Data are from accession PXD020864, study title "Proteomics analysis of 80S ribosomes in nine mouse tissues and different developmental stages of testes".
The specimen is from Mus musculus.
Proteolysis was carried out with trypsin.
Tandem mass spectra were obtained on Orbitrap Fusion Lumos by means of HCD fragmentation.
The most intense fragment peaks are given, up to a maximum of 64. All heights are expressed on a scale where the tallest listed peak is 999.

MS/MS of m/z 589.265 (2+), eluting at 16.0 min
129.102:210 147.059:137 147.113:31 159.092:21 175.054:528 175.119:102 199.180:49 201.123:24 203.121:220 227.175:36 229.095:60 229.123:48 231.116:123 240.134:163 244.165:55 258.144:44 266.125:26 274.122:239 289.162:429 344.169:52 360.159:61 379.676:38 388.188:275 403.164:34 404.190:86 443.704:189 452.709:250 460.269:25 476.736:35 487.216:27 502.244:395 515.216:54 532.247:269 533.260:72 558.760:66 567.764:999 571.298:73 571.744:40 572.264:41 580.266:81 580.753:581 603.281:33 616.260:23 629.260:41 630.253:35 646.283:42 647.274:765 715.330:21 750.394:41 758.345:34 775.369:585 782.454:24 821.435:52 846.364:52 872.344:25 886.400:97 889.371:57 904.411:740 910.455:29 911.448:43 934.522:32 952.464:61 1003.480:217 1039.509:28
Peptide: [+43.0058]-MVEKDQDGGR
ID confidence: very likely
Chemical formula: C45H76N16O19S
Theoretical neutral mass: 1176.5193 Da
Bond coverage: 8 of 9
Species: Mus musculus
Observed mass: 1176.515 Da
Residues the ladder does not order: none
Matched peaks:
147.059 → a1
175.054 → b1
175.119 → y1
240.134 → internal EK-H2O
258.144 → internal EK
274.122 → b2
289.162 → y3
379.676 → y7-NH3 2+
388.188 → y7 2+
403.164 → b3
404.190 → y4
443.704 → y8-H2O 2+
452.709 → y8 2+
487.216 → internal KDQD
502.244 → y9 2+
515.216 → y5-NH3
532.247 → y5
580.266 → precursor-H2O 2+
580.753 → precursor-NH3 2+
629.260 → b5-NH3
630.253 → y6-NH3
646.283 → b5
647.274 → y6
758.345 → y7-NH3
775.369 → y7
872.344 → b7-NH3
886.400 → y8-H2O
889.371 → b7
904.411 → y8
1003.480 → y9